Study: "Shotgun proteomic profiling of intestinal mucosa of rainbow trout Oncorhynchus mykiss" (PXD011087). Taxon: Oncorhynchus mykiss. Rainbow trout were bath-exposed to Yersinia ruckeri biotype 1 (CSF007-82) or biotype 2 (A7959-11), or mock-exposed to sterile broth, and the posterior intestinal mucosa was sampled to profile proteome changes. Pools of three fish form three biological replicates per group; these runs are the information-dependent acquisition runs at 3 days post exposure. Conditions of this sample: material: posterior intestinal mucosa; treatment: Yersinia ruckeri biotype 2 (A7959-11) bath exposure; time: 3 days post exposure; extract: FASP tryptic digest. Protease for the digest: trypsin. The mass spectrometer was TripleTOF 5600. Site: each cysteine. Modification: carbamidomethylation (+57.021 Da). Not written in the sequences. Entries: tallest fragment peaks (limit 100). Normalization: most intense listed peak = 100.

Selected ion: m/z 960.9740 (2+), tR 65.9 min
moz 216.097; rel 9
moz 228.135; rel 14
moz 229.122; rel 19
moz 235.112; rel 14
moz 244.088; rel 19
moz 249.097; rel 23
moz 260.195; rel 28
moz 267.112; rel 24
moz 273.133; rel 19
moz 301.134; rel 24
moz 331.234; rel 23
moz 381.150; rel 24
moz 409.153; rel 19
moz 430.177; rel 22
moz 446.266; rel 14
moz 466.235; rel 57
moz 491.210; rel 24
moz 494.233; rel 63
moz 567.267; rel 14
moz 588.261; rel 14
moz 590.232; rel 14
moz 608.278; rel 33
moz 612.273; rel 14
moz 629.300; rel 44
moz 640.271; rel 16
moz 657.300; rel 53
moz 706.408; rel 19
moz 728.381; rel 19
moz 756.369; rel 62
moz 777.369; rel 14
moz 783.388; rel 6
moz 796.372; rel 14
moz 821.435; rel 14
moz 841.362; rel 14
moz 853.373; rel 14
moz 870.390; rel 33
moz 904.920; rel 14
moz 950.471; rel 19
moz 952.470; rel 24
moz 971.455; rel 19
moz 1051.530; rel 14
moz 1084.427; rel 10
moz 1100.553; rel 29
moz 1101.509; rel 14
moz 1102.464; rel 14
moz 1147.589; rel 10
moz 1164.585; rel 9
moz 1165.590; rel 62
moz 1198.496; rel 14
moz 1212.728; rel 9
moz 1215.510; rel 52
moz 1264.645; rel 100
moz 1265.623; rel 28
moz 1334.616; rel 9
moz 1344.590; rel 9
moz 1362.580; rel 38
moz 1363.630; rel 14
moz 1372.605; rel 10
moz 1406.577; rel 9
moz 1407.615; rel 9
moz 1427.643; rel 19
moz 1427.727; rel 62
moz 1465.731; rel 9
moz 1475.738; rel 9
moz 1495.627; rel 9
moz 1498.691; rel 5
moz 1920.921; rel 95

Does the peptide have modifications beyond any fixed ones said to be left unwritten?
Modifications to report: none.

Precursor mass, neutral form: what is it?
The expression (m/z − 1.00728) × 2 evaluates to 1919.933 Da.

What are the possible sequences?
LNEHYVNTEDFLDAIK
Confidence in the match: 99%

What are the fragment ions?
216.097 → int(NT)
228.135 → b2+
260.195 → y2+
331.234 → y3+
381.150 → int(NEH)
446.266 → y4+
491.210 → int(DFLD)
494.233 → b4+
608.278 → b10++
629.300 → a5+
640.271 → b5-NH3+
657.300 → b5+
706.408 → y6+
756.369 → b6+
821.435 → y7+
853.373 → b7-NH3+
950.471 → y8+
952.470 → p-NH3++
971.455 → b8+
1051.530 → y9+
1165.590 → y10+
1198.496 → b10-NH3+
1215.510 → b10+
1264.645 → y11+
1344.590 → b11-H2O+
1362.580 → b11+
1427.727 → y12+

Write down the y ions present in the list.
y2, y3, y4, y6, y7, y8, y9, y10, y11 and y12.

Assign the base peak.
At m/z 1264.645: y11+, corresponding to the last 11 residues (VNTEDFLDAIK), charge 1+.